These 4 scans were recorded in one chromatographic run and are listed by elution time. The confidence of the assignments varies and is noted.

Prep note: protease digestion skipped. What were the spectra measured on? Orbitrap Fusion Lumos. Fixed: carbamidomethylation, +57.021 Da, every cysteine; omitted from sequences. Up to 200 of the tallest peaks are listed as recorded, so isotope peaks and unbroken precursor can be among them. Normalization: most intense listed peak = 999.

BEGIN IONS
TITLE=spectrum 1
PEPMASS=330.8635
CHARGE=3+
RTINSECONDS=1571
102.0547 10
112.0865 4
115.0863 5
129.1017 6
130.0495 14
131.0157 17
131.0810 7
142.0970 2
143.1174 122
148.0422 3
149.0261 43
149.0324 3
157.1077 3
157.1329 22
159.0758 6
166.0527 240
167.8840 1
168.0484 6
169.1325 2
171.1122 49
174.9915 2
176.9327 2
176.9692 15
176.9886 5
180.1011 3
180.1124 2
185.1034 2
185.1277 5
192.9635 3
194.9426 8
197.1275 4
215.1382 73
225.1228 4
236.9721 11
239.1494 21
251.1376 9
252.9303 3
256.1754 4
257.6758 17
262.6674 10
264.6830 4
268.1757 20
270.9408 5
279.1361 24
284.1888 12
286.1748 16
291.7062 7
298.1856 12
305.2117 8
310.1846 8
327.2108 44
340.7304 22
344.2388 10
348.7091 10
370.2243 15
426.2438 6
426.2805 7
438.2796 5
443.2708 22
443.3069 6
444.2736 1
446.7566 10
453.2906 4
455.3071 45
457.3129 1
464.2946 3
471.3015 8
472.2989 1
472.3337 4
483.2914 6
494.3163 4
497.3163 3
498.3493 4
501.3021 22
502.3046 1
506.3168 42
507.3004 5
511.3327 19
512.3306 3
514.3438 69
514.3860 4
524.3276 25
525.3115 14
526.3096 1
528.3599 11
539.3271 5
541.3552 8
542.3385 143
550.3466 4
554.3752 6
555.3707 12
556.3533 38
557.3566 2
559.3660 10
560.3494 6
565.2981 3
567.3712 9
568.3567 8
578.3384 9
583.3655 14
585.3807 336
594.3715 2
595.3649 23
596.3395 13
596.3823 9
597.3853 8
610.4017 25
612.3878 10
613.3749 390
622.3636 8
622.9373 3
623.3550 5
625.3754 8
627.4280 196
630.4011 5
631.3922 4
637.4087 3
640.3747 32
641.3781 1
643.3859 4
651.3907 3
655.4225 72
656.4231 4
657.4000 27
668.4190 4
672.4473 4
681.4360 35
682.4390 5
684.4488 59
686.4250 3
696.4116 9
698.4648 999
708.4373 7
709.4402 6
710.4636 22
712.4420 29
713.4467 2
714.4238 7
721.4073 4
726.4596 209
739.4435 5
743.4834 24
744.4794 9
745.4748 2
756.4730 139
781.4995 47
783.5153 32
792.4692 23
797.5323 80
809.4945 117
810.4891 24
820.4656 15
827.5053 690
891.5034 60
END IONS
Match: AVRKSAIM(ox)V
Estimated confidence: high, 90%
Observed mass: 989.569 Da
Fragment ions: y7 820.4656 | b2 +AV 171.1122 | b3 +R 327.2108 | b4 +K 455.3071 | b5 +S 542.3385 | b6 +A 613.3749 | b7 +I 726.4596 | y7-CH4SO 756.4730 | b3-NH3 310.1846 | b4-NH3 438.2796 | b5-H2O 524.3276 | b5-NH3 525.3115 | b5-H2O++ 262.6674 | b6-H2O 595.3649 | b6-H2O++ 298.1856 | b8-CH4SO 809.4945 | a2 143.1174 | a5 514.3438 | a6 585.3807 | a7 698.4648 | int(RKSA) 443.2708 | int(VRKS) 471.3015 | immonium R-NH3 112.0865 | int(RKSA) M+1 444.2736

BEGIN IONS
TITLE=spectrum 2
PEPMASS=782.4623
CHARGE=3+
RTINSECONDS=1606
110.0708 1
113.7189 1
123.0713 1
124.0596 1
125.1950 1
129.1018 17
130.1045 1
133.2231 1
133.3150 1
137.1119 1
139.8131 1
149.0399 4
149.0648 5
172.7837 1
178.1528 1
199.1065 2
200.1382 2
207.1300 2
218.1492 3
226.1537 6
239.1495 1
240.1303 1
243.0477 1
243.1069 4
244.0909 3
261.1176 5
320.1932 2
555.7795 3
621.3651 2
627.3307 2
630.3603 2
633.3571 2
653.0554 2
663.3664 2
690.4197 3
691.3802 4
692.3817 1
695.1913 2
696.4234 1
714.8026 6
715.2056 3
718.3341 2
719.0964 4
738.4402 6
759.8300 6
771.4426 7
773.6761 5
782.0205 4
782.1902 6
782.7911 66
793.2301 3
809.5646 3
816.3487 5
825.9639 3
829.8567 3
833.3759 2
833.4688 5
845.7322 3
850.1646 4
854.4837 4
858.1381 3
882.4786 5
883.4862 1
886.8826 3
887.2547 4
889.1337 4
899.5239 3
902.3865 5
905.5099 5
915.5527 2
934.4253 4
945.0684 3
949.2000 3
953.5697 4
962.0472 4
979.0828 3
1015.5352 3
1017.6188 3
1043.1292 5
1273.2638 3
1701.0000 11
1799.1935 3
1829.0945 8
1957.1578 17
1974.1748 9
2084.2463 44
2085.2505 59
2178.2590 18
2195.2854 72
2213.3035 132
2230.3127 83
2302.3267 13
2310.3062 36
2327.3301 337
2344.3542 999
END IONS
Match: SSHKTFRIKRFLAKKQKQN
Estimated confidence: low, 60%
Observed mass: 2344.365 Da
Fragment ions: y2 +QN 261.1176 | y15++ 953.5697 | y16++ +K 1017.6188 | b10++ 621.3651 | b14 1701.0000 | b15 +K 1829.0945 | b16 +Q 1957.1578 | b16++ 979.0828 | b17++ +K 1043.1292 | b18 +Q 2213.3035 | y2-H2O 243.1069 | y2-NH3 244.0909 | y15-NH3++ 945.0684 | b18-H2O 2195.2854 | immonium H 110.0708

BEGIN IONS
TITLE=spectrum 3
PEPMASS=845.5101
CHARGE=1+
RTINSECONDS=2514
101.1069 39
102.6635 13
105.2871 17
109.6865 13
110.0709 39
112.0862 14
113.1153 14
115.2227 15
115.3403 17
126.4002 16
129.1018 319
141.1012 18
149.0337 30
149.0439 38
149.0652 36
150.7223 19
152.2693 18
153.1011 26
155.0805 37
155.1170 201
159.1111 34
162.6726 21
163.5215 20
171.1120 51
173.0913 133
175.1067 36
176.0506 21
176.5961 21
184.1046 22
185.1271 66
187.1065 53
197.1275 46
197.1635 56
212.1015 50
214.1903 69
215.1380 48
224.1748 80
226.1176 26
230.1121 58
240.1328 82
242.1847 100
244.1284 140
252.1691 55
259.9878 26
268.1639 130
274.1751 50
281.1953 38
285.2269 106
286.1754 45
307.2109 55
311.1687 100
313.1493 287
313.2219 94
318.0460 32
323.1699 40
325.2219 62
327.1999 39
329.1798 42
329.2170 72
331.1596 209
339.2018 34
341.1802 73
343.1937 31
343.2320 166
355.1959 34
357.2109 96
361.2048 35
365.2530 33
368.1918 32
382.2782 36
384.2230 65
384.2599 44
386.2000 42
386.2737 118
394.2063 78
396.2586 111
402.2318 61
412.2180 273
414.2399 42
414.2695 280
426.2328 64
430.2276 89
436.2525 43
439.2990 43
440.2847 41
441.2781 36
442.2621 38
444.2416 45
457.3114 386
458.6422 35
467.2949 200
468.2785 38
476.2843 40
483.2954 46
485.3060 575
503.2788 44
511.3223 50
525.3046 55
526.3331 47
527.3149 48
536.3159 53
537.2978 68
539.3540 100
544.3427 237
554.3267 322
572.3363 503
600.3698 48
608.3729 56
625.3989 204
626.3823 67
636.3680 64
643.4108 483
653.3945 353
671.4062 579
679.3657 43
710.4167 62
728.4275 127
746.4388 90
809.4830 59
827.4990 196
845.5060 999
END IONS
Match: KLTAASVGV
Estimated confidence: very high, 99%
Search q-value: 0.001 | From protein: Superoxide dismutase [Mn], mitochondrial (SOD2, P04179) | Protein positions: 134-142 | Observed mass: 844.503 Da
Fragment ions: y2 +GV 175.1067 | y3 +V 274.1751 | y4 +S 361.2048 | y6 +AA 503.2788 | b2 +KL 242.1847 | b3 +T 343.2320 | b4 +A 414.2695 | b5 +A 485.3060 | b6 +S 572.3363 | b7 +V 671.4062 | b8 +G 728.4275 | y4-H2O 343.1937 | b4-H2O 396.2586 | b5-H2O 467.2949 | b5-NH3 468.2785 | b6-H2O 554.3267 | b7-H2O 653.3945 | b8-H2O 710.4167 | a1 101.1069 | a2 214.1903 | a4 386.2737 | a5 457.3114 | a6 544.3427 | a7 643.4108 | p-H2O 827.4990 | p 845.5060 | int(AAS-H2O) 212.1015 | int(TAA-H2O) 226.1176 | int(AAS) 230.1121 | int(TAA) 244.1284 | int(LTA-H2O) 268.1639 | int(LTA) 286.1754 | int(AASV) 329.1798 | int(TAAS) 331.1596 | int(LTAA) 357.2109

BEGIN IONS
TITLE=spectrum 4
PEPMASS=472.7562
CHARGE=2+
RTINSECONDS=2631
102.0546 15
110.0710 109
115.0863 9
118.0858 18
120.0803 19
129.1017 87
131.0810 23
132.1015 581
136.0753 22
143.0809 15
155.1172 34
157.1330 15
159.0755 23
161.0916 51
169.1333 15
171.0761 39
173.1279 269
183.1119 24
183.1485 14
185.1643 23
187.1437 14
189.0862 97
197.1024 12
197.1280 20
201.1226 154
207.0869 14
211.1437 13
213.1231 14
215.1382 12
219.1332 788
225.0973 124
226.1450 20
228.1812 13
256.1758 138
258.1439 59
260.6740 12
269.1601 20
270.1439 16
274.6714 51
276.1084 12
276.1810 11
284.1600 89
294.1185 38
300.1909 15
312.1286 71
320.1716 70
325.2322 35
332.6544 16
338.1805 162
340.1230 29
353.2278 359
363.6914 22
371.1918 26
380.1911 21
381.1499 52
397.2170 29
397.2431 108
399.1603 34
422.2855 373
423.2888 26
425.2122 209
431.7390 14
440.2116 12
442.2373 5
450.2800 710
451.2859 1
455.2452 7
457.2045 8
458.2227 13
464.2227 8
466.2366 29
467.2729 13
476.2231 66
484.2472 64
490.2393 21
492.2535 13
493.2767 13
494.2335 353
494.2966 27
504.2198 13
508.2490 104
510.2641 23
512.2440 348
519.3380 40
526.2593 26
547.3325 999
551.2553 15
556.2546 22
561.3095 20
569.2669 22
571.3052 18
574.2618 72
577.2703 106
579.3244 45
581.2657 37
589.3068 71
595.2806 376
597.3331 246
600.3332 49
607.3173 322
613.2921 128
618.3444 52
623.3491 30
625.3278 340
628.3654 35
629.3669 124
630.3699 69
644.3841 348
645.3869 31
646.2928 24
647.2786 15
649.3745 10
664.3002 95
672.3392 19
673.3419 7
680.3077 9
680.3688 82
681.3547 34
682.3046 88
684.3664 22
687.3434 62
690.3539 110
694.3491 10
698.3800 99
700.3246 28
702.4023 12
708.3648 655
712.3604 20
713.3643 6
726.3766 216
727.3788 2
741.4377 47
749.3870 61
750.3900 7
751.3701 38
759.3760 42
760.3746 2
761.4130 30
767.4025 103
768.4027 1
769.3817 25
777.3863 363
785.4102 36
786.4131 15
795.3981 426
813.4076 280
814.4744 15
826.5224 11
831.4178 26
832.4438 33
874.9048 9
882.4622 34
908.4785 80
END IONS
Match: ISHSSLTSL
Estimated confidence: very high, 99%
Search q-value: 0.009 | From protein: KICSTOR complex protein SZT2 (SZT2, Q5T011) | Protein positions: 612-620 | Observed mass: 943.498 Da
Fragment ions: y1 +L 132.1015 | y2 +S 219.1332 | y8 831.4178 | b2 +IS 201.1226 | b3 +H 338.1805 | b4 +S 425.2122 | b5 +S 512.2440 | b6 +L 625.3278 | b7 +T 726.3766 | b7++ 363.6914 | b8 +S 813.4076 | b2-H2O 183.1119 | b3-H2O 320.1716 | b5-H2O 494.2335 | b6-H2O 607.3173 | b7-H2O 708.3648 | b8-H2O 795.3981 | a2 173.1279 | a4 397.2170 | a5 484.2472 | a6 597.3331 | a7 698.3800 | a8 785.4102 | int(TS-CO) 161.0916 | int(TS-H2O) 171.0761 | int(LT-CO) 187.1437 | int(TS) 189.0862 | int(SH-CO) 197.1024 | int(LT-H2O) 197.1280 | int(SH-H2O) 207.0869 | int(LT) 215.1382 | int(SH) 225.0973 | int(SHS-H2O) 294.1185 | int(SHS) 312.1286 | int(SHSS) 399.1603 | immonium H 110.0710 | b7 M+1 727.3788 | a8 M+1 786.4131